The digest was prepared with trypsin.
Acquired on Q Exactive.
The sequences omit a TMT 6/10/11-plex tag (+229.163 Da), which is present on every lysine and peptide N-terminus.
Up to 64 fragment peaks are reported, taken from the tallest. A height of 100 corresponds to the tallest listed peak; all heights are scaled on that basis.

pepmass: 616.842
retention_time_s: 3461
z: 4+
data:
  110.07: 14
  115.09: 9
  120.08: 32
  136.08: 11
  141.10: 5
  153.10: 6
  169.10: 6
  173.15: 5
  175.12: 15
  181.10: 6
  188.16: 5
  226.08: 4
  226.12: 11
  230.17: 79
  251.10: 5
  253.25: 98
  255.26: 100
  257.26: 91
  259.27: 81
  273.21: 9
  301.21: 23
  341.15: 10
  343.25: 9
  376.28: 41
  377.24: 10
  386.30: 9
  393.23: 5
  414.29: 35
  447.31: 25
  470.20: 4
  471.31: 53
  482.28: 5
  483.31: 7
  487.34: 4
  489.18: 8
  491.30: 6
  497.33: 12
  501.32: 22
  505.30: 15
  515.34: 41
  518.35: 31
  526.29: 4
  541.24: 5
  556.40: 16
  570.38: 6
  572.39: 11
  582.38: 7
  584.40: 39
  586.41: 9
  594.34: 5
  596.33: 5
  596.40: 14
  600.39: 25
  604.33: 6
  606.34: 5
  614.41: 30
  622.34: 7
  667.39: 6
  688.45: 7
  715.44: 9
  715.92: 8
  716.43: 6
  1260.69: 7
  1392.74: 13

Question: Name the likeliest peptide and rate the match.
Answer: AIGLMPM[+15.9949]IDQGEKDDK - fairly confident

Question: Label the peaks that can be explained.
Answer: 376.28: y1 | 491.30: y2 | 1392.74: y8 | 301.21: b1 | 414.29: b2 | 471.31: b3 | 584.40: b4 | 715.44: b5 | 1260.69: y7-NH3 | 273.21: a1 | 386.30: a2 | 556.40: a4 | 230.17: cleaved tag